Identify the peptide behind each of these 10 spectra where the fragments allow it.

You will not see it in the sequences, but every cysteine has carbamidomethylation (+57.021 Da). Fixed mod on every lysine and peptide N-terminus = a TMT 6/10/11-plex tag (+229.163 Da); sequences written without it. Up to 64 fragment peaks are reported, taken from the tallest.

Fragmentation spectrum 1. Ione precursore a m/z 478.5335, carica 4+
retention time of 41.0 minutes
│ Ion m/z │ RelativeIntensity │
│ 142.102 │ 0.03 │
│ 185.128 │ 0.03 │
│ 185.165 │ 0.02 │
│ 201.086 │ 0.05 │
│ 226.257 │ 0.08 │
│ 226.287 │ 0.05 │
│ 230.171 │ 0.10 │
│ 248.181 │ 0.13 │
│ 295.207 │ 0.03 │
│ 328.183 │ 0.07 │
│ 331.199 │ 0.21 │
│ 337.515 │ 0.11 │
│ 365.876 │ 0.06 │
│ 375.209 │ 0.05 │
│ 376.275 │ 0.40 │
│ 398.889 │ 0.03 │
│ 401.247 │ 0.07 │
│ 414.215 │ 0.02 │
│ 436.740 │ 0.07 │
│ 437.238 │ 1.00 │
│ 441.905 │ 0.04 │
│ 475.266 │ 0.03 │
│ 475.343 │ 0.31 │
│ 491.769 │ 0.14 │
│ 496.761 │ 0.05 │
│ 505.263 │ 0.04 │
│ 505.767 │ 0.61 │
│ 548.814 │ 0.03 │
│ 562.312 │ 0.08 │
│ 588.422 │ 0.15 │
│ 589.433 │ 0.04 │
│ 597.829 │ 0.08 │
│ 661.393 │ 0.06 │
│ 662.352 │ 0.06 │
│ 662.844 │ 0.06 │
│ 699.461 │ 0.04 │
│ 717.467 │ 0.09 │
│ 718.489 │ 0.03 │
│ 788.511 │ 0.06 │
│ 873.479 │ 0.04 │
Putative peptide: no confident match

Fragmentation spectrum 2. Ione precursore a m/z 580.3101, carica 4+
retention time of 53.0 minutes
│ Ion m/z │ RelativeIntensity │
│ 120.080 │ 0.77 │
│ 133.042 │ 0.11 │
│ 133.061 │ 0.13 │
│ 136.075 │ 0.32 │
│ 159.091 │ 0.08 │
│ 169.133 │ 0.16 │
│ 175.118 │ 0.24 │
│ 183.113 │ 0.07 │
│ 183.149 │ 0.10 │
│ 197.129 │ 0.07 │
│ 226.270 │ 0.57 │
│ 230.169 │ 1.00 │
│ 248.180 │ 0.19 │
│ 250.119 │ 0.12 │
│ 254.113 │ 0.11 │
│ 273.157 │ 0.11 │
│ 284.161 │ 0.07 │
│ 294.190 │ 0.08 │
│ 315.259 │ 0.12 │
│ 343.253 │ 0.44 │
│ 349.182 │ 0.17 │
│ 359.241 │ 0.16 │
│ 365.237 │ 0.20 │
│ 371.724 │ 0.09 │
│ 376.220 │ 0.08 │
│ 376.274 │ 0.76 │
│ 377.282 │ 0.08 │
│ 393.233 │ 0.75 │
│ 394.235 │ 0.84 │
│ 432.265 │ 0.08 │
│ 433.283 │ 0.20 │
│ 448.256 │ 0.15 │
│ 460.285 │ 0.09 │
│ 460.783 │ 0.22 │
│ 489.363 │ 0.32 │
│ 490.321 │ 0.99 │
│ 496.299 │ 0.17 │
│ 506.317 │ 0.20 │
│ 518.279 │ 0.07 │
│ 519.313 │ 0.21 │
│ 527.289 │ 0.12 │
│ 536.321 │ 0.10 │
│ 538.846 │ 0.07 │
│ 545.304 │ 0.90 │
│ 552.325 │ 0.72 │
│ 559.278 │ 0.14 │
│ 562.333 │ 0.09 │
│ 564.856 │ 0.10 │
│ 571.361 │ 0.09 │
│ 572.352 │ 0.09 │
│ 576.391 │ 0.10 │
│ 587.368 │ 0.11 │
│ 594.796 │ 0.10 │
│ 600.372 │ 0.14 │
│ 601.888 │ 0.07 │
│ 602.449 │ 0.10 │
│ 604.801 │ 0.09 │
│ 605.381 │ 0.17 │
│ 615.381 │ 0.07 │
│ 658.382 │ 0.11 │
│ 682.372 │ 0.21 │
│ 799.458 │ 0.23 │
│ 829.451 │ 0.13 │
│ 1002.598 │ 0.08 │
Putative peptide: LYVHMEDAHEFDLLK
Assignment confidence: probable
Close rivals: -
Matched peaks: {"immonium F": 120.080, "immonium Y": 136.075, "whole tag": 230.169, "a1": 315.259, "b1": 343.253, "y4++": 359.241, "b4++": 371.724, "y1": 376.274, "y2": 489.363, "b2": 506.317, "b7++": 559.278, "b3-H2O": 587.368, "b8++": 594.796, "y3": 602.449, "b3": 605.381}

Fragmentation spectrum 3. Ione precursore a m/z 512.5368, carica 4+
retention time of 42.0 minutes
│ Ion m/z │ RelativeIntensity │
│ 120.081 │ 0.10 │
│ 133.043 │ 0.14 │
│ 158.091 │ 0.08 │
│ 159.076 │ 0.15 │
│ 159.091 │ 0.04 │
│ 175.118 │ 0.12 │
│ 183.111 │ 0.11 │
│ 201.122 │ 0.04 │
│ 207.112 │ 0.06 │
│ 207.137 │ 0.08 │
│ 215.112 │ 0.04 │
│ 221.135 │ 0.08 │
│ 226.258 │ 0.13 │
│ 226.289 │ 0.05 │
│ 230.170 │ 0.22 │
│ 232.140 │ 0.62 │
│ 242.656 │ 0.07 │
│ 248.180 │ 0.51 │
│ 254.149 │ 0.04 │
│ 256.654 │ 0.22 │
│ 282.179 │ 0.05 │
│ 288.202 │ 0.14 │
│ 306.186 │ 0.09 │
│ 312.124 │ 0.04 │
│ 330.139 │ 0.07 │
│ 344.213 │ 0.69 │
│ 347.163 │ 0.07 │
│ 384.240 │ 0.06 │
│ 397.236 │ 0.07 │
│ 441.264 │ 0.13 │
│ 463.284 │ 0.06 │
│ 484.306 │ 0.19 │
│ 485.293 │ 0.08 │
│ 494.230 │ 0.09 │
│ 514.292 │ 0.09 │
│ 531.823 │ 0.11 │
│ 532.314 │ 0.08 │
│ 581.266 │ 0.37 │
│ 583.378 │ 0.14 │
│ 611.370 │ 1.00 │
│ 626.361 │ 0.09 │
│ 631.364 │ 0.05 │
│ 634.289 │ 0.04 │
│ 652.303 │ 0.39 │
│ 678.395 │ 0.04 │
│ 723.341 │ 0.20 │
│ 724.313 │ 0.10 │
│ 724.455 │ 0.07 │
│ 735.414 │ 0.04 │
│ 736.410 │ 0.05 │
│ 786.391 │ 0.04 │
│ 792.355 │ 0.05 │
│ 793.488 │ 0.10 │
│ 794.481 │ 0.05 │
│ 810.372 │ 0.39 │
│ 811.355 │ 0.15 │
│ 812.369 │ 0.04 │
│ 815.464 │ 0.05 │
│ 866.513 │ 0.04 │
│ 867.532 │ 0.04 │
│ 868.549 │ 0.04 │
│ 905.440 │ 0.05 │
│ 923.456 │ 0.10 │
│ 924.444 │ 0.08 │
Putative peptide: no confident match

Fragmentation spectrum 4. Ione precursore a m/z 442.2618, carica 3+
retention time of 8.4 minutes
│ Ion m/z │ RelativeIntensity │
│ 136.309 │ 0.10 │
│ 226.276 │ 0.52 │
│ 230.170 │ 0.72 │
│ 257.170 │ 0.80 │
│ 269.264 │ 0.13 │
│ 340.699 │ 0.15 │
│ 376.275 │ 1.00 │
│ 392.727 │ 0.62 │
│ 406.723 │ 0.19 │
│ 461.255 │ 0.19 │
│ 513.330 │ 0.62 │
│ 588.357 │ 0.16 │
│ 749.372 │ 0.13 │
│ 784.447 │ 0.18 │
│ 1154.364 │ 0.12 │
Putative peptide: unknown

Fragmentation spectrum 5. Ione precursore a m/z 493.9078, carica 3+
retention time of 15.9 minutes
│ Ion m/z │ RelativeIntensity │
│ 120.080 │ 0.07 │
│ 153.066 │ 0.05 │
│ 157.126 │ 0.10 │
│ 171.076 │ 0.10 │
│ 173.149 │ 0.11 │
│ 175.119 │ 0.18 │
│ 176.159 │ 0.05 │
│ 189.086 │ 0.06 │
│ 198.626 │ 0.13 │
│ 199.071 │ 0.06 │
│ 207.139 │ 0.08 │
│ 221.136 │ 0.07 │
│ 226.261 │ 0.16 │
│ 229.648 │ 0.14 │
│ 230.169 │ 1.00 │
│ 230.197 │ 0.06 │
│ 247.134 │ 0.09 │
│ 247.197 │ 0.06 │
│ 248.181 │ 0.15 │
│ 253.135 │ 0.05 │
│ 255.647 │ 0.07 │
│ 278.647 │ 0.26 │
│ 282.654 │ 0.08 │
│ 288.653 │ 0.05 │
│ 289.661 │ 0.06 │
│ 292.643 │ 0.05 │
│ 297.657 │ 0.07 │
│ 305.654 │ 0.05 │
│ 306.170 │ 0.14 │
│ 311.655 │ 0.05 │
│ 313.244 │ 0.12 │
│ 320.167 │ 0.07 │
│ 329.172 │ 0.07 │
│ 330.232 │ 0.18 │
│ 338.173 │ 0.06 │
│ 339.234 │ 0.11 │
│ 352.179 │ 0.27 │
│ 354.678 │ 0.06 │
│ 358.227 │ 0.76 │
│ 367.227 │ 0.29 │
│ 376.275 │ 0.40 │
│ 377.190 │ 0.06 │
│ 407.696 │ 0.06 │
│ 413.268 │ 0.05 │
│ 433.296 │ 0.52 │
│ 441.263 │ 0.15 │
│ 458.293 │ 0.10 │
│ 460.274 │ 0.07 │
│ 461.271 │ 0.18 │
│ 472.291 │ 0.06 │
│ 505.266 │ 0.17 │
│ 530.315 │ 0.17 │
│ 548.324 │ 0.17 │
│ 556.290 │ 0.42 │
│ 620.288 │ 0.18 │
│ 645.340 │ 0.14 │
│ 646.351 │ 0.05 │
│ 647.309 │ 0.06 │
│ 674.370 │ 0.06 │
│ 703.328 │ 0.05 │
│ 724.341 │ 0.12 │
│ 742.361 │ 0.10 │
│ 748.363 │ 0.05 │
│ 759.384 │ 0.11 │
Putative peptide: none found

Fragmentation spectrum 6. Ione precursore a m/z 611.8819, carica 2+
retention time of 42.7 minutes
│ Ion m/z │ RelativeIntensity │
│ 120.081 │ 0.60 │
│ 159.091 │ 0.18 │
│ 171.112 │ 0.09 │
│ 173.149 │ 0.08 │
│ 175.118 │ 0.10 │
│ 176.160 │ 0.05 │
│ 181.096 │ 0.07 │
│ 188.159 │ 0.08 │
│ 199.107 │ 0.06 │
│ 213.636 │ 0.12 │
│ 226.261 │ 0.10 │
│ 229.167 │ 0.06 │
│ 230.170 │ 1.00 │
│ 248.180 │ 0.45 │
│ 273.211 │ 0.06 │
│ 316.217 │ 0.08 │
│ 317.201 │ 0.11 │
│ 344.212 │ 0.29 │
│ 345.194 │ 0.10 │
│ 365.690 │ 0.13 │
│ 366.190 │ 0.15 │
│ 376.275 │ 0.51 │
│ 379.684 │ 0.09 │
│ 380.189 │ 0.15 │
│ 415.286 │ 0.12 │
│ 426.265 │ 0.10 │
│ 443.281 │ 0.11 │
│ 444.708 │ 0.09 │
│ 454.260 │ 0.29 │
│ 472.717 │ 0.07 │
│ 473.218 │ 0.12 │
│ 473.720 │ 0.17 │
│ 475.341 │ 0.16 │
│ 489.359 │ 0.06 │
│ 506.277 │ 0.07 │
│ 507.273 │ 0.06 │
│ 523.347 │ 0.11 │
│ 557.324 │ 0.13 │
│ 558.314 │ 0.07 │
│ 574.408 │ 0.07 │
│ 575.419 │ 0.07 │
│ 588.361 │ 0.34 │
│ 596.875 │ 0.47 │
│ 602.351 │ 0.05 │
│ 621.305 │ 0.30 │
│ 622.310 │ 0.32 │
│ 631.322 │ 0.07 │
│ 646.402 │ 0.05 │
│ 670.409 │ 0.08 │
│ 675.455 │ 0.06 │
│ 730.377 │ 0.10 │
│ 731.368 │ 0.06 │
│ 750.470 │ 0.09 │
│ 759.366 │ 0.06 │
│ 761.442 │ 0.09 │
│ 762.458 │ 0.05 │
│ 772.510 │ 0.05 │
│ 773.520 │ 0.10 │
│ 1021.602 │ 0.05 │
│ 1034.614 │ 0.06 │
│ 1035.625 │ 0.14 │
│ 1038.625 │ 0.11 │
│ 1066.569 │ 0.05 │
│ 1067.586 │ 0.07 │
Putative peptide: no reliable match

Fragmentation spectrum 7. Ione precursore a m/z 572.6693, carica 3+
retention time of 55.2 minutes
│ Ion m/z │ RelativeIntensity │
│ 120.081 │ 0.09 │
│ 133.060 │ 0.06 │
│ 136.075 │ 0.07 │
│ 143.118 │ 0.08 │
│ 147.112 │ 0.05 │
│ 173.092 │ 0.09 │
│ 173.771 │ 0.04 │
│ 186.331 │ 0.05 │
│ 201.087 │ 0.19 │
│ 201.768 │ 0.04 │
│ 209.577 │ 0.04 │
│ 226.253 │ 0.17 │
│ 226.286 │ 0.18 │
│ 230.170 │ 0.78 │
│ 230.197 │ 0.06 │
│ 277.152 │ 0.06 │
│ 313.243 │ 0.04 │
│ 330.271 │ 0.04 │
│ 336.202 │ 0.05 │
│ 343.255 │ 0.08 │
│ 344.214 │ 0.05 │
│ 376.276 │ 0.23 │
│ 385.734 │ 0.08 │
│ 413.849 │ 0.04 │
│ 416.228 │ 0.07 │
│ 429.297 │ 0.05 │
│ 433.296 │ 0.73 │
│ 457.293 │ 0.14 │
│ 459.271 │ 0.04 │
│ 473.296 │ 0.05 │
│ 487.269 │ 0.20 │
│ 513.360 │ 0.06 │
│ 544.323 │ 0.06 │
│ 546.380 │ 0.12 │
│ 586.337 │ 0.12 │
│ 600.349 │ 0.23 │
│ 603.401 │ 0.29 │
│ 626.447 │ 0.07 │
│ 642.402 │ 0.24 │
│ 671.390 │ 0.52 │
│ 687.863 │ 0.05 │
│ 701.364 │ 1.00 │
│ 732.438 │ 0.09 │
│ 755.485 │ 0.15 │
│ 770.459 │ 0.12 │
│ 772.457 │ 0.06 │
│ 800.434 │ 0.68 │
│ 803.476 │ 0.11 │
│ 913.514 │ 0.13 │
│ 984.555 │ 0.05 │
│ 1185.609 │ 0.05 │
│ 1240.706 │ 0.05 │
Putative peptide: IAEQELANLEK
Assignment confidence: probable
Close rivals: -
Matched peaks: {"whole tag": 230.170, "b1": 343.255, "y1": 376.276, "b4": 671.390, "y4": 732.438, "b5": 800.434, "y5": 803.476, "b6": 913.514, "b7": 984.555}

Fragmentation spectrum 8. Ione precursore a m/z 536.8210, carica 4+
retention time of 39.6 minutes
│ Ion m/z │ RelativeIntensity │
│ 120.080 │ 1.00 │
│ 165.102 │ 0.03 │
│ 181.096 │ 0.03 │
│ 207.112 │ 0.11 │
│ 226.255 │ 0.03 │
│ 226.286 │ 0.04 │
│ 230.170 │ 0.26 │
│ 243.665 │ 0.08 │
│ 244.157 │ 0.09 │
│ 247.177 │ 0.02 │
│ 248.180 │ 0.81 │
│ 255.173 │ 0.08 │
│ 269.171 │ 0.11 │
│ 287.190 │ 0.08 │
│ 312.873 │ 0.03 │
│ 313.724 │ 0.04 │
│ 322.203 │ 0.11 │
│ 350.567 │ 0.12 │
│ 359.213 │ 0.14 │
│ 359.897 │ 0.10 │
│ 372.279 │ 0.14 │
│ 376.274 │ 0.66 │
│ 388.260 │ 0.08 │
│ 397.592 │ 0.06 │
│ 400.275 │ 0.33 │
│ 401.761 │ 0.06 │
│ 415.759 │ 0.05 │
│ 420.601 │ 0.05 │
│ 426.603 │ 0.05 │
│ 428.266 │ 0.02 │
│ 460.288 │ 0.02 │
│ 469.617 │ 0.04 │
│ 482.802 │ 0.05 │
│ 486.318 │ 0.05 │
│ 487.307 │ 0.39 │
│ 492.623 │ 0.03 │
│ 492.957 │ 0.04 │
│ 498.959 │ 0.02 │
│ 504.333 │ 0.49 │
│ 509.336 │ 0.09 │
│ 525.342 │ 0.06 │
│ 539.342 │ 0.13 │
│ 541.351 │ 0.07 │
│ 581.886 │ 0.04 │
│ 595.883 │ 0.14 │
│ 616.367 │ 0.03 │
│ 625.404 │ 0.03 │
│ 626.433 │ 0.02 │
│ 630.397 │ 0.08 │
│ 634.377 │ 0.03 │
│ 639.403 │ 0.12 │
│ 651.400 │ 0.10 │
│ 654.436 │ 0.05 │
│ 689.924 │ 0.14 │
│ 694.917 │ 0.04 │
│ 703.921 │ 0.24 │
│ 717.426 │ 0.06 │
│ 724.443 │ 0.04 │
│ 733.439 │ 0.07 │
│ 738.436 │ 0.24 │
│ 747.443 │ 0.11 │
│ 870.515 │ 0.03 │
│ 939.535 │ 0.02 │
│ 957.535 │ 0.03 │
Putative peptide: no reliable match

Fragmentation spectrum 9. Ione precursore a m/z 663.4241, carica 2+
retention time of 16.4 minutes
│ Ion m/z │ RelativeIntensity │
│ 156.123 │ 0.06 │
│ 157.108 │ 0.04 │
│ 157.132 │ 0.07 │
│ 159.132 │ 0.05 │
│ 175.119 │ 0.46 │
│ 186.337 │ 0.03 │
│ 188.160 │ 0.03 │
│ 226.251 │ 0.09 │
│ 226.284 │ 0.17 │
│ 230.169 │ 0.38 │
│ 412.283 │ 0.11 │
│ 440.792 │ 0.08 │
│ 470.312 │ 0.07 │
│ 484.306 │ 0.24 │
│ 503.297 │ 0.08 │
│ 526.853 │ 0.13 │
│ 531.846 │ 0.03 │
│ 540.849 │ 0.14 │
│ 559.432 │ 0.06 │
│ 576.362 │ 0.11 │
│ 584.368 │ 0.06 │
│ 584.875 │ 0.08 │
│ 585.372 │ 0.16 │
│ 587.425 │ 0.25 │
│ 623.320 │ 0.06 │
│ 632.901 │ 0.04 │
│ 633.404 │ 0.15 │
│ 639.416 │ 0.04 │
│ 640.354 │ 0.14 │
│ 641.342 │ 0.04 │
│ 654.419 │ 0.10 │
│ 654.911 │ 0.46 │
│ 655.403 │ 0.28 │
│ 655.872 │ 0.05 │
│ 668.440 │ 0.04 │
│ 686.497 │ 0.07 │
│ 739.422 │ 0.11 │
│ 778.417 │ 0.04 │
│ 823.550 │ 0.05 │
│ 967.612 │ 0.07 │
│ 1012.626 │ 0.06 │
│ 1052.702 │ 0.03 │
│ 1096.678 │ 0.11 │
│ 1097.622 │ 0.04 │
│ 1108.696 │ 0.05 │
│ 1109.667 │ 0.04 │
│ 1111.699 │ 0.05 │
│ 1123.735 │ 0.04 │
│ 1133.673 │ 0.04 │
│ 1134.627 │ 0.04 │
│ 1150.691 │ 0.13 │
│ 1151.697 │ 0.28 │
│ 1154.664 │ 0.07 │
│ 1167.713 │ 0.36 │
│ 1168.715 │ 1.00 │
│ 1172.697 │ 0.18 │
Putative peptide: no peptide assigned

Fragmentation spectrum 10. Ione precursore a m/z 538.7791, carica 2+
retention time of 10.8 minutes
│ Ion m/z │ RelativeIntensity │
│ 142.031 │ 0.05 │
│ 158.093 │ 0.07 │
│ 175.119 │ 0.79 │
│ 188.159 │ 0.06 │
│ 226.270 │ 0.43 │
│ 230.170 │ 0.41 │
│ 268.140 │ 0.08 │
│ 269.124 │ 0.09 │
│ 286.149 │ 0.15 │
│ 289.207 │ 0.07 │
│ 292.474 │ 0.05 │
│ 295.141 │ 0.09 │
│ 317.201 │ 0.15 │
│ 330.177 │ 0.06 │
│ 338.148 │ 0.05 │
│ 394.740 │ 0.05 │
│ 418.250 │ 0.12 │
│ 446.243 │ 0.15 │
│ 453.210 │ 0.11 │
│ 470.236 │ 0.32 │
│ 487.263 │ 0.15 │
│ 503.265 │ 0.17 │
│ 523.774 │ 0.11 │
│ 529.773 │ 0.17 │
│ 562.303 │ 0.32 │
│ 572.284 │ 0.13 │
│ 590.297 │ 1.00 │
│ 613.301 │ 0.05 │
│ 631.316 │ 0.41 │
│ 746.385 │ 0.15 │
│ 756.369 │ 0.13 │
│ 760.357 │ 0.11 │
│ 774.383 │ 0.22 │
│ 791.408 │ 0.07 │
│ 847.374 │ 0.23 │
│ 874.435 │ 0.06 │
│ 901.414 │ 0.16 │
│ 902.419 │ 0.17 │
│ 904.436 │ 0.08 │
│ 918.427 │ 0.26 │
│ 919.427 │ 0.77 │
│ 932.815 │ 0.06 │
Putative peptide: SEGSPSQR
Assignment confidence: probable
Close rivals: -
Matched peaks: {"y1-NH3": 158.093, "y1": 175.119, "whole tag": 230.170, "y2-NH3": 286.149, "a1": 289.207, "b1": 317.201, "a2": 418.250, "b2": 446.243, "y4-NH3": 470.236, "y4": 487.263, "b3": 503.265, "p-H2O++": 529.773, "a4": 562.303, "b4-H2O": 572.284, "b4": 590.297, "y6-H2O": 613.301, "y6": 631.316, "a6": 746.385, "b6-H2O": 756.369, "y7": 760.357, "b6": 774.383}

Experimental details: In terms of species, the sample is from Homo sapiens. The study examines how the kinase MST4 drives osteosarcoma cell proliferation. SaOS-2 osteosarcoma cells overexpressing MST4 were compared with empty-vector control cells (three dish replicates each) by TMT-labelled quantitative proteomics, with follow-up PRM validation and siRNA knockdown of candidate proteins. Experimental condition: strain: SaOS-2; material: osteosarcoma cells; tmt mix: MST4 overexpression and empty vector control, three replicates each. The proteins underwent trypsin digestion. Mass spectrometer: Orbitrap Fusion. Fragmentation method: HCD.